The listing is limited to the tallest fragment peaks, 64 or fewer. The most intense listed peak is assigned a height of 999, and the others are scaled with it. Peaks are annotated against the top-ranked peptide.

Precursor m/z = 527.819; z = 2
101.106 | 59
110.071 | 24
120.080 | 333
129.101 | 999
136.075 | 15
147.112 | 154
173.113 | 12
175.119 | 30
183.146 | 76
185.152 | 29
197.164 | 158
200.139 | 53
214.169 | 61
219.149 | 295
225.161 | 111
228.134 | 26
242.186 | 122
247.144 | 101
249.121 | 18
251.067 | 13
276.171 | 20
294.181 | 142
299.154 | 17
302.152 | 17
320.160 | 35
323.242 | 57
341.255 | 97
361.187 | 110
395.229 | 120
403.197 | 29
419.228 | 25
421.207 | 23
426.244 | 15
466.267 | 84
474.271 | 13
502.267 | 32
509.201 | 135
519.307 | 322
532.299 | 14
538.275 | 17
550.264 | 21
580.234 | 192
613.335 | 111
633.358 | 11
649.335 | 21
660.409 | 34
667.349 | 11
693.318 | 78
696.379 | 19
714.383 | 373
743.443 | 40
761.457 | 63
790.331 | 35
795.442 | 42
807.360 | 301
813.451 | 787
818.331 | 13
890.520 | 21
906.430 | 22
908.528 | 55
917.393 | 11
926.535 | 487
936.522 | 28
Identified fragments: 147.112 is y1; 294.181 is y2; 395.229 is y3; 466.267 is y4; 613.335 is y5; 714.383 is y6; 813.451 is y7; 926.535 is y8; 242.186 is b2; 341.255 is b3; 660.409 is b6; 761.457 is b7; 908.528 is b8; 129.101 is y1-H2O; 276.171 is y2-H2O; 795.442 is y7-H2O; 225.161 is b2-NH3; 323.242 is b3-H2O; 743.443 is b7-H2O; 890.520 is b8-H2O; 101.106 is a1; 519.307 is precursor-NH3++; 302.152 is int. TFA-H2O; 320.160 is int. TFA; 419.228 is int. VTFA; 421.207 is int. TFAT; 120.080 is F immonium
Rank 1: KLVTFATFK
Probability: 99%
Modified residues: none
Calculated monoisotopic mass: 1053.6223 Da
Source protein: FABP domain-containing protein (HPBE_LOCUS19360, A0A183GBA0)
Residues: 53-61
Precursor neutral mass: 1053.623 Da
Order not fixed by the main ion series: none

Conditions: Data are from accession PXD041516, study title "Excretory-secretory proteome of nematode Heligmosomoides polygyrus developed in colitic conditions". The sample material stems from Heligmosomoides polygyrus bakeri. Sample conditions: material: excretory-secretory products; time: L4 stage (6 days post infection). The digestion used trypsin. The spectra were recorded on LTQ Orbitrap Elite.